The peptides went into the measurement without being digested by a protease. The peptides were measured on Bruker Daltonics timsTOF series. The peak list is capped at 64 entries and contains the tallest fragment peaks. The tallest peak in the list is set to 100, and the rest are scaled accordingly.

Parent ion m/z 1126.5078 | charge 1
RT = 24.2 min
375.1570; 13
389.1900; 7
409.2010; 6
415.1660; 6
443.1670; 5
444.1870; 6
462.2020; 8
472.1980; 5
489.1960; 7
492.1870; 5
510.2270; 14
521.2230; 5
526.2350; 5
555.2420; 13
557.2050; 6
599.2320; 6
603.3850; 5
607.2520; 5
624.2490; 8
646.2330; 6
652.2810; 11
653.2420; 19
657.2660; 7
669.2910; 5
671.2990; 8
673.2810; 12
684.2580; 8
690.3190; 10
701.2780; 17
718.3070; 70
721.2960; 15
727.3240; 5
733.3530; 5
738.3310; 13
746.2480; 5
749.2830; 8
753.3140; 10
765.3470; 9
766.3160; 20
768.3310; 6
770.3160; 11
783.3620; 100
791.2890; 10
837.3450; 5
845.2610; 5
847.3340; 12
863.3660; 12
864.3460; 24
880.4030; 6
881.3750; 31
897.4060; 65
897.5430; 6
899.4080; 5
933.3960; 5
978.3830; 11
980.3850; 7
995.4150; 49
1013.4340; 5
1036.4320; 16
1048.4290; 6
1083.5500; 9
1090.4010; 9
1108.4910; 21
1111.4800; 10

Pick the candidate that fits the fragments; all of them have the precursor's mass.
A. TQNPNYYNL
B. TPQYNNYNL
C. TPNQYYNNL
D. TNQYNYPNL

A

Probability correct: 99%
What each peak is: y(6)+ = 783.3620; b(6)+ = 718.3070; y(7)+ = 897.4060; b(8)+ = 995.4150; b(7)+ = 881.3750; b(7)-NH3+ = 864.3460; precursor-H2O+ = 1108.4910; b(6)-NH3+ = 701.2780; b(5)+ = 555.2420; b(7)-H2O+ = 863.3660; b(8)-NH3+ = 978.3830; a(6)+ = 690.3190; y(3)+ = 409.2010; y(5)-NH3+ = 669.2910